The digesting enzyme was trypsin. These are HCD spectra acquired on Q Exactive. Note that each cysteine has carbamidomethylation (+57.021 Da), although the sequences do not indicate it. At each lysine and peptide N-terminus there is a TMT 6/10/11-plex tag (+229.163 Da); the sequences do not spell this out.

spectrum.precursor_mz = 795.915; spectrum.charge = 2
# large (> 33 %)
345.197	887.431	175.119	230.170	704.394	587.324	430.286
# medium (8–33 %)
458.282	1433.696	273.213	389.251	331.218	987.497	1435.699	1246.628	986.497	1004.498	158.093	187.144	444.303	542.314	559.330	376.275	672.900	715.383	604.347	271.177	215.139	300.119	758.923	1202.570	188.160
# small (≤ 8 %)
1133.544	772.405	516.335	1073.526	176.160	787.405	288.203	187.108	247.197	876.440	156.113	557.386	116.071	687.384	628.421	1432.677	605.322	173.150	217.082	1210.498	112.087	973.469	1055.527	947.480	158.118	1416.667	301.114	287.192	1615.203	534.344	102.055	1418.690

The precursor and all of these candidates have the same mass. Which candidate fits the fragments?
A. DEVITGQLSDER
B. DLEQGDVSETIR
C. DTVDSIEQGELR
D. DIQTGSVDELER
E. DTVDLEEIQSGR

Option: B; peptide: DLEQGDVSETIR. b and y ions that find a matching peak: 3 for A, 18 for B, 4 for C, 6 for D and 3 for E.

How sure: 0.99
Annotated peaks: 102.055 immonium E | 112.087 immonium R-NH3 | 158.093 y1-NH3 | 175.119 y1 | 187.108 internal VS | 187.144 internal TI-CO | 215.139 internal TI | 217.082 internal SE | 230.170 cleaved tag | 271.177 y2-NH3 | 288.203 y2 | 301.114 internal QGD | 345.197 b1 | 389.251 y3 | 430.286 a2 | 458.282 b2 | 559.330 a3 | 587.324 b3 | 605.322 y5 | 687.384 a4 | 704.394 y6 | 715.383 b4 | 772.405 b5 | 787.405 precursor-NH3 2+ | 876.440 y8 | 887.431 b6 | 986.497 b7 | 987.497 b7 iso1 | 1004.498 y9 | 1055.527 b8-H2O | 1073.526 b8 | 1133.544 y10 | 1202.570 b9 | 1246.628 y11